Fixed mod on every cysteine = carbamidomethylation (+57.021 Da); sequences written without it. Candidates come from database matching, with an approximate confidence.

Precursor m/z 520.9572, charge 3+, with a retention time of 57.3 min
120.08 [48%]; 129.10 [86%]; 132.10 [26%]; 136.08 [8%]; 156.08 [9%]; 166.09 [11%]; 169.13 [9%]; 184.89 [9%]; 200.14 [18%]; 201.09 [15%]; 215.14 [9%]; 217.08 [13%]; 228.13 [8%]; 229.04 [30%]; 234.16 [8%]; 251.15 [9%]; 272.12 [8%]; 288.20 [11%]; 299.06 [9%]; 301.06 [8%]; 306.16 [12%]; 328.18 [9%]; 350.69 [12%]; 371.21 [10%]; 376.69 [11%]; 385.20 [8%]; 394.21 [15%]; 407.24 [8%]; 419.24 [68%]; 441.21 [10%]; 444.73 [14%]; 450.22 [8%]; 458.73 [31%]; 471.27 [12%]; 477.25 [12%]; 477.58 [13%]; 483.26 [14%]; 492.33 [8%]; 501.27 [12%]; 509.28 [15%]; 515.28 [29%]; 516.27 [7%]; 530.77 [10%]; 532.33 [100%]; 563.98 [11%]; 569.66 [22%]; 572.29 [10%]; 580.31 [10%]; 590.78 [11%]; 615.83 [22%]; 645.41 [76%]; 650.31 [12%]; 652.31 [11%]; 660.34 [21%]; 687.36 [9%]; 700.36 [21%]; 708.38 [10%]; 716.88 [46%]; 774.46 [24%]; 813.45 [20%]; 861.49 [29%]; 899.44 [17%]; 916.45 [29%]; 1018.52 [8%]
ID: KNRETASELLMRL [0.99]
Mods: none; Calculated mass: 1559.8454 Da; Precursor mass error: +2.8 ppm; Share of listed intensity explained: 46%; Protein's organism: Homo sapiens
Marked peaks: 132.10 -> y1 | 288.20 -> y2 | 419.24 -> y3 | 532.33 -> y4 | 645.41 -> y5 | 774.46 -> y6 | 861.49 -> y7 | 716.88 -> y12++ | 700.36 -> b6 | 350.69 -> b6++ | 394.21 -> b7++ | 916.45 -> b8 | 458.73 -> b8++ | 515.28 -> b9++ | 708.38 -> y12-NH3++ | 306.16 -> b5-H2O++ | 385.20 -> b7-H2O++ | 217.08 -> internal-SE

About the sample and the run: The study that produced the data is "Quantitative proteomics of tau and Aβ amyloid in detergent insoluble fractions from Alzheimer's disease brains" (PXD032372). Organism of origin: Homo sapiens. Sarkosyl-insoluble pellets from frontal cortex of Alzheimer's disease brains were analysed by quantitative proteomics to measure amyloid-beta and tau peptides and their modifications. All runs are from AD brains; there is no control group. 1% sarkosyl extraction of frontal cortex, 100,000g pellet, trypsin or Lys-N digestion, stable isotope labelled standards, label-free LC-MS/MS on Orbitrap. Sample conditions: material: frontal cortex; clinical group: Alzheimer's disease. Proteins were proteolysed with Lys-N. Tandem mass spectra were obtained on Orbitrap Eclipse by means of HCD fragmentation.